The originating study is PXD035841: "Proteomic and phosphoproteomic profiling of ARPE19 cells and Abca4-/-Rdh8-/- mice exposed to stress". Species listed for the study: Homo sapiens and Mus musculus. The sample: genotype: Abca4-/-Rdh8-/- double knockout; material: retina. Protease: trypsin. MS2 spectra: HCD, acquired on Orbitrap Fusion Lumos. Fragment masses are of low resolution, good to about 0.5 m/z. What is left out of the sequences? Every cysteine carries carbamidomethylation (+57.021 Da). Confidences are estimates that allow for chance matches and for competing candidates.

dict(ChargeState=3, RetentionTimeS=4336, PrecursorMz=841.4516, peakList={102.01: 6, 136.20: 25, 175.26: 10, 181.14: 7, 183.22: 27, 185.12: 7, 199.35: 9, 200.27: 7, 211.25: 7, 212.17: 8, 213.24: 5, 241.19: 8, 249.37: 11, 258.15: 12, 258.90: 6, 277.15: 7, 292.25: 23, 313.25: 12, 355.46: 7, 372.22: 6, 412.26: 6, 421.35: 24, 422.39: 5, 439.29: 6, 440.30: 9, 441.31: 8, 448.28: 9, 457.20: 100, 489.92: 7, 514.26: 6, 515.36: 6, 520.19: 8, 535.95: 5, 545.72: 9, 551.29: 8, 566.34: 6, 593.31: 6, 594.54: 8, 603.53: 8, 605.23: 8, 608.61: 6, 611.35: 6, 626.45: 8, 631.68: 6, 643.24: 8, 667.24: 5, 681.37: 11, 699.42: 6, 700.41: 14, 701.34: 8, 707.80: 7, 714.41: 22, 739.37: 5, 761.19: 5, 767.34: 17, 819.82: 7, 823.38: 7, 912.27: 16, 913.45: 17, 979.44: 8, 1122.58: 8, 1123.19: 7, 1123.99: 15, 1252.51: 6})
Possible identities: {"LAQQYYLVYQEPIPTAQLVQR via the M+1 peak": "80%"}
Observed mass: 2521.333 Da (M+1 peak)
Peak identities: [(136.20, "imm. Y"), (175.26, "y1"), (185.12, "b2"), (258.15, "y4^2+"), (313.25, "b3"), (457.20, "y8^2+"), (515.36, "y4"), (643.24, "y5"), (681.37, "y12-H2O^2+"), (700.41, "b11^2+"), (714.41, "y6"), (767.34, "b6"), (912.27, "y8"), (979.44, "b8"), (1122.58, "y10")]